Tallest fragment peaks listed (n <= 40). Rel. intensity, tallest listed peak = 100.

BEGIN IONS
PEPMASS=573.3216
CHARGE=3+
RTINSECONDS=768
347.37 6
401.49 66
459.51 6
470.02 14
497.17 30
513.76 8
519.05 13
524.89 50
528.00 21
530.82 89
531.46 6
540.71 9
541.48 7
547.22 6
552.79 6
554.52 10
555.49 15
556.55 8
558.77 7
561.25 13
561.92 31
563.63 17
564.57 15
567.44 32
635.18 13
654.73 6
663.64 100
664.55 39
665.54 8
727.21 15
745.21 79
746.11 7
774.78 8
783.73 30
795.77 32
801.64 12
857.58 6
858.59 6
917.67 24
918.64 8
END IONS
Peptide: GATYGK(+6)PVHHGVNQLK(+6)
Estimated confidence: near certain
Alternative assignments: none found
Elemental formula: C64[13C]12H120N24O21 | Monoisotopic mass: 1716.9462 Da | Intensity explained: 63% | Species: Homo sapiens | Measured neutral mass: 1716.943 Da | Order taken from the database: K6-V8, G11-Q14
Identified fragments: 401.49 (y7^2), 459.51 (b9^2), 470.02 (y8^2), 497.17 (y13^3), 528.00 (b10^2), 530.82 (y14^3), 554.52 (y15^3), 635.18 (y11^2), 663.64 (y12^2), 727.21 (b14^2), 745.21 (y13^2), 774.78 (b15-H2O^2), 783.73 (b15^2), 795.77 (y14^2), 801.64 (y7), 917.67 (b9), 918.64 (b9 iso1)

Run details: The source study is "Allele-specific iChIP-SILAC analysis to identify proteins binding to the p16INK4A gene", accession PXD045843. The origin of the sample is Homo sapiens. Experimental condition: strain: HCT116; material: cells; treatment: anti-FLAG immunoprecipitation (iChIP of p16INK4A locus). The sample was digested using trypsin. MS2 spectra: CID, acquired on LTQ Orbitrap Velos. Fragment masses are of low resolution, good to about 0.5 m/z.